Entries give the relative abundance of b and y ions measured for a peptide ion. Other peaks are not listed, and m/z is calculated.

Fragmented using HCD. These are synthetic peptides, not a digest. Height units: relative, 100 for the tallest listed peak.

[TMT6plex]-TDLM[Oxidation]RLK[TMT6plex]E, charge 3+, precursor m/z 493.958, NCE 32
387.755 : 4 <y4++>
431.736 : 8 <b5++>
446.245 : 100 <b2>
505.318 : 23 <y2>
517.815 : 54 <y6++>
559.329 : 27 <b3>
618.402 : 19 <y3>

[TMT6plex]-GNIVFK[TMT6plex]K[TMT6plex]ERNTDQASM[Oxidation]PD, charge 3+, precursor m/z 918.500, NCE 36
231.098 : 100 <y2>
287.192 : 5 <b1>
378.133 : 3 <y3>
401.235 : 8 <b2>
514.319 : 10 <b3>
559.360 : 2 <b6++>
613.387 : 11 <b4>
737.989 : 2 <b7++>
760.456 : 3 <b5>
802.511 : 8 <b8++>
1045.620 : 30 <b12++>
1109.649 : 8 <b13++>
1145.168 : 8 <b14++>
1188.684 : 16 <b15++>

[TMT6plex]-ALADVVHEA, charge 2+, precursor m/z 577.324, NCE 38
219.098 : 2 <y2>
301.207 : 9 <b1>
356.156 : 44 <y3>
414.291 : 9 <b2>
455.225 : 3 <y4>
468.279 : 18 <b7++>
485.328 : 8 <b3>
532.801 : 8 <b8++>
554.293 : 1 <y5>
600.355 : 100 <b4>
699.424 : 88 <b5>
798.492 : 74 <b6>

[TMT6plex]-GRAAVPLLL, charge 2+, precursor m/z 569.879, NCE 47
132.102 : 7 <y1>
245.186 : 12 <y2>
287.192 : 2 <b1>
293.187 : 36 <b4++>
342.721 : 30 <b5++>
391.248 : 100 <b6++>
443.293 : 9 <b2>
447.790 : 16 <b7++>
455.323 : 2 <y4>
514.330 : 7 <b3>
585.367 : 19 <b4>
684.435 : 23 <b5>
781.488 : 5 <b6>
894.572 : 6 <b7>

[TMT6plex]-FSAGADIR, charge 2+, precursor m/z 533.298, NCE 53
175.119 : 100 <y1>
288.203 : 53 <y2>
377.239 : 14 <b1>
464.271 : 16 <b2>
535.308 : 9 <b3>
592.329 : 12 <b4>
663.366 : 1 <b5>
778.393 : 1 <b6>

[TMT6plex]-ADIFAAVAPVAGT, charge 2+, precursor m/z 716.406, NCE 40
120.066 : 3 <y1>
177.087 : 2 <y2>
248.124 : 1 <y3>
301.207 : 5 <b1>
347.193 : 1 <y4>
416.234 : 43 <b2>
444.245 : 6 <y5>
515.282 : 1 <y6>
529.318 : 29 <b3>
676.387 : 43 <b4>
747.424 : 74 <b5>
818.461 : 100 <b6>
917.529 : 24 <b7>
988.567 : 14 <b8>

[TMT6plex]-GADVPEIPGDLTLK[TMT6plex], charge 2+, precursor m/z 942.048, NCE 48
287.192 : 10 <b1>
358.229 : 11 <b2>
376.276 : 14 <y1>
473.256 : 100 <b3>
489.360 : 6 <y2>
572.324 : 14 <b4>
590.407 : 3 <y3>
669.377 : 3 <b5>
703.492 : 3 <y4>
798.419 : 7 <b6>
972.593 : 3 <y7>

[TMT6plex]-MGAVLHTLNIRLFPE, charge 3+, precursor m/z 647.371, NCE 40
148.060 : 2 <y1>
245.113 : 35 <y2>
361.211 : 7 <b1>
392.182 : 3 <y3>
418.232 : 11 <b2>
419.744 : 9 <b6++>
470.268 : 8 <b7++>
489.269 : 73 <b3>
526.810 : 2 <b8++>
583.831 : 5 <b9++>
588.338 : 100 <b4>
640.373 : 2 <b10++>
661.367 : 6 <y5>
701.422 : 64 <b5>
718.424 : 8 <b11++>
774.451 : 6 <y6>
838.481 : 2 <b6>
888.494 : 14 <y7>
1001.578 : 19 <y8>
1102.625 : 25 <y9>
1239.684 : 5 <y10>

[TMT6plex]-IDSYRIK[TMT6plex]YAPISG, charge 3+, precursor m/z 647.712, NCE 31
163.071 : 52 <y2>
343.254 : 21 <b1>
373.208 : 39 <y4>
432.742 : 15 <b5++>
444.245 : 5 <y5>
458.281 : 80 <b2>
545.313 : 7 <b3>
617.379 : 7 <y9++>
667.913 : 3 <b7++>
698.911 : 7 <y10++>
708.377 : 5 <b4>
742.427 : 100 <y11++>
749.445 : 7 <b8++>
784.964 : 25 <b9++>
799.941 : 18 <y12++>
833.490 : 7 <b10++>
890.032 : 25 <b11++>
964.567 : 3 <y7>
1077.651 : 3 <y8>

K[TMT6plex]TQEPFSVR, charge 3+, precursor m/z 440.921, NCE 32
175.119 : 23 <y1>
274.187 : 3 <y2>
303.174 : 18 <y5++>
358.711 : 4 <b4++>
361.219 : 15 <y3>
459.313 : 21 <b2>
508.288 : 27 <y4>
573.821 : 3 <b8++>
587.371 : 19 <b3>
605.341 : 100 <y5>
716.414 : 16 <b4>
734.383 : 18 <y6>
862.442 : 2 <y7>

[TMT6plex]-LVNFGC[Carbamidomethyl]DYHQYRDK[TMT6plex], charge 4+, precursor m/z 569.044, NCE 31
343.254 : 17 <b1>
359.200 : 9 <y6+++>
376.276 : 15 <y1>
405.737 : 7 <y4++>
413.554 : 13 <y7+++>
442.323 : 26 <b2>
451.896 : 7 <y8+++>
469.766 : 17 <y5++>
491.303 : 2 <y2>
505.240 : 13 <y9+++>
524.247 : 17 <y10+++>
538.296 : 39 <y6++>
556.366 : 100 <b3>
573.270 : 11 <y11+++>
619.828 : 41 <y7++>
668.321 : 2 <b9++>
677.341 : 59 <y8++>
703.434 : 13 <b4>
757.356 : 59 <y9++>
760.456 : 22 <b5>
785.867 : 67 <y10++>
859.401 : 11 <y11++>
916.423 : 2 <y12++>
920.486 : 2 <b6>
1035.513 : 13 <b7>
1198.576 : 4 <b8>

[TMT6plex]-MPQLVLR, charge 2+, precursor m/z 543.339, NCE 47
175.119 : 100 <y1>
288.203 : 13 <y2>
361.211 : 77 <b1>
387.271 : 8 <y3>
458.263 : 8 <b2>
500.355 : 9 <y4>
586.322 : 73 <b3>
628.414 : 5 <y5>
699.406 : 27 <b4>
725.467 : 32 <y6>
798.474 : 5 <b5>

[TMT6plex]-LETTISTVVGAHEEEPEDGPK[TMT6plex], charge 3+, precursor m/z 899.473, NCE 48
343.254 : 38 <b1>
376.276 : 35 <y1>
472.297 : 54 <b2>
473.328 : 26 <y2>
530.350 : 76 <y3>
573.345 : 44 <b3>
645.377 : 9 <y4>
674.392 : 100 <b4>
774.419 : 3 <y5>
787.476 : 35 <b5>
871.472 : 12 <y6>
874.508 : 30 <b6>
975.556 : 15 <b7>
1074.624 : 8 <b8>
1173.693 : 3 <b9>
1230.714 : 4 <b10>